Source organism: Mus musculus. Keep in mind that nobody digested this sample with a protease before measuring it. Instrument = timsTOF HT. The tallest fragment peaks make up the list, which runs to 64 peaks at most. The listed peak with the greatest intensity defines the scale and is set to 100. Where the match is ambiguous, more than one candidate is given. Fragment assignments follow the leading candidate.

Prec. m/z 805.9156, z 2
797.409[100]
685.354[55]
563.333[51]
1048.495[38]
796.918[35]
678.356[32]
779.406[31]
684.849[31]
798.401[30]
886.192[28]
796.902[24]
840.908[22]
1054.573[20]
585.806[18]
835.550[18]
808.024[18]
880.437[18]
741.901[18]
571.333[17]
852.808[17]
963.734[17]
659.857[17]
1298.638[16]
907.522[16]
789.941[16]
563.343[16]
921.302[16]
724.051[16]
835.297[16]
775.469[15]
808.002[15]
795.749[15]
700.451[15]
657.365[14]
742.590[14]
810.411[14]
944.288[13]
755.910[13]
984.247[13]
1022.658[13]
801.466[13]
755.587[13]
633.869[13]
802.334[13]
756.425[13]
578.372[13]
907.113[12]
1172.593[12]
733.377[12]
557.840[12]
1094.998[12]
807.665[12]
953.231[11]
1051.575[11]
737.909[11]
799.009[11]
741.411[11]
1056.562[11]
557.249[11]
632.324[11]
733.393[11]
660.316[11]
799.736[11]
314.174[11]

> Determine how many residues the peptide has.
It contains 13 residues.

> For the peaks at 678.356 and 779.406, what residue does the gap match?
Measured gap 101.050 versus residue mass 101.048: a match to threonine (T).

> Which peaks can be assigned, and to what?
563.33 y4 | 678.36 y5 +D | 779.41 y6 +T | 1054.57 y8 +FK | 684.85 y11^2 +AQD | 314.17 b3 +EIA | 557.25 b5 +QD | 1048.50 b9 | 796.90 precursor-H2O^2 | 797.41 precursor-NH3^2

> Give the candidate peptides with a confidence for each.
#1 EIAQDFKTDLRFQ: 99%

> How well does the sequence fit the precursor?
Referenced to the computed m/z of 805.9123, the error is +4.1 ppm.

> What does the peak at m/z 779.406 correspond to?
Ion: y6. m/z: 779.406. Corresponds to the last 6 residues (TDLRFQ), charge 1+.

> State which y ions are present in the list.
y4, y5, y6, y8 and y11.